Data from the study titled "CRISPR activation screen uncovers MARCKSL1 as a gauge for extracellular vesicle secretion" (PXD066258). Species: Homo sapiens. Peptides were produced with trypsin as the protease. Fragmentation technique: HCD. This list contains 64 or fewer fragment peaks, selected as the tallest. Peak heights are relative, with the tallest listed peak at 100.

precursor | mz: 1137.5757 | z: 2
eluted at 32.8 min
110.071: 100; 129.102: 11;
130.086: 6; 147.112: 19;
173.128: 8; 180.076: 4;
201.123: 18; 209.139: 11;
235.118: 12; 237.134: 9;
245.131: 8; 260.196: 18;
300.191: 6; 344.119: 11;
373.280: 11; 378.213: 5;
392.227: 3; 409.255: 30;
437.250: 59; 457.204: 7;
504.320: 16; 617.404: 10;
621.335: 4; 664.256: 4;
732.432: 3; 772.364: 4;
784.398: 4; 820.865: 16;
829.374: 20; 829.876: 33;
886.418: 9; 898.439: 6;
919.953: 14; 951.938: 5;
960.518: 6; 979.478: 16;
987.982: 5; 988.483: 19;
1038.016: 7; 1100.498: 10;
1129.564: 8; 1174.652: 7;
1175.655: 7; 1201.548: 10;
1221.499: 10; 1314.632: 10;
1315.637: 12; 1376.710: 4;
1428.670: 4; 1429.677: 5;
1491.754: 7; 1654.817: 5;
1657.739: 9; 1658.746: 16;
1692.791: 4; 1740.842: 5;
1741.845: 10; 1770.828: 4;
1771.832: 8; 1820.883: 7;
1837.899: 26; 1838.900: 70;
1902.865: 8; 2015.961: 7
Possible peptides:
1) VHSIEYENETLNLENTKLK - 60%
2) other - 40%
Assignments: 110.071 (immonium H); 437.250 (b4+); 409.255 (a4+); 1837.899 (y15+); 147.112 (y1+); 260.196 (y2+); 1315.637 (b11+); 209.139 (a2+); 129.102 (y1-H2O+); 237.134 (b2+); 1820.883 (y15-NH3+); 130.086 (y1-NH3+); 1429.677 (b12+); 732.432 (y6+)